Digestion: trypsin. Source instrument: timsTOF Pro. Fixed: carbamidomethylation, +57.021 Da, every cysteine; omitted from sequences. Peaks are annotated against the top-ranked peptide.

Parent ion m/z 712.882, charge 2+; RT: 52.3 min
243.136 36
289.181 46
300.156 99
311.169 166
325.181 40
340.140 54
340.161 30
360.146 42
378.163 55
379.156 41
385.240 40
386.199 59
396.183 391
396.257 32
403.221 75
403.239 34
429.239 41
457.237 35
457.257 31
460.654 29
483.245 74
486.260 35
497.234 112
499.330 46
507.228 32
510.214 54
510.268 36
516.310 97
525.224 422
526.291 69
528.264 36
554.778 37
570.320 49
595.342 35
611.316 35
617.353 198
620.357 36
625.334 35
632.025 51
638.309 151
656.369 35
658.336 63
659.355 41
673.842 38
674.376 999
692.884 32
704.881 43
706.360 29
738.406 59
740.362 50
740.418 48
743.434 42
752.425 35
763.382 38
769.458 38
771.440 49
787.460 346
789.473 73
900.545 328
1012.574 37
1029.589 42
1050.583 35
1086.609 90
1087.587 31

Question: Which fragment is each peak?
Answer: y3 +AAK 289.181, y4 +N 403.221, y5 +L 516.310, y6 +T 617.353, y7 +G 674.376, y8 +I 787.460, y9 +L 900.545, y10 +E 1029.589, y11 +G 1086.609, b4 396.183, b5 +E 525.224, b6 +L 638.309, y4-NH3 386.199, y7-H2O 656.369, y8-H2O 769.458, b4-NH3 379.156, a3 311.169, a5 497.234, int. LIGT 385.240

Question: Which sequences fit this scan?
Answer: [-17.0265]-QNLGELIGTLNAAK (confidence 0.99)